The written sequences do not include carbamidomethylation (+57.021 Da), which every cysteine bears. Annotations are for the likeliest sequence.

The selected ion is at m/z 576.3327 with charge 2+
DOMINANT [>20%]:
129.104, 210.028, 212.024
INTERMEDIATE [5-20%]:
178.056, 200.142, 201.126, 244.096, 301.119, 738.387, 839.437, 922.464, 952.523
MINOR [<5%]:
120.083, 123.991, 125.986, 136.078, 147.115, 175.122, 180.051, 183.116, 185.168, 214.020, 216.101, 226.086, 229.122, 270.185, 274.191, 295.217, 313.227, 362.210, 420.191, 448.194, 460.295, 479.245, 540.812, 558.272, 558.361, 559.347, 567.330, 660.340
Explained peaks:
952.523  y8
839.437  y7
200.142  b2
738.387  y6
460.295  y4
313.227  b3
136.078  immonium Y
175.122  y1
295.217  b3-H2O
540.812  y9++
183.116  b2-NH3
567.330  precursor-H2O++
Best match: AKLTYDALTR, secure, 99%
Formula: C51H86N14O16
Precursor error: +14.1 ppm
Matched intensity: 21%
Backbone bonds with an ion: 6 of 9
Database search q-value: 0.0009
Protein match: Formate--tetrahydrofolate ligase (fhs, A0A2X0RNJ5)
Residues: 39-48
Species: Brochothrix thermosphacta
Order not shown by the fragments: Y5-D6, A7-T9

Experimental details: Digestion enzyme: trypsin. These are HCD spectra acquired on Q Exactive HF-X.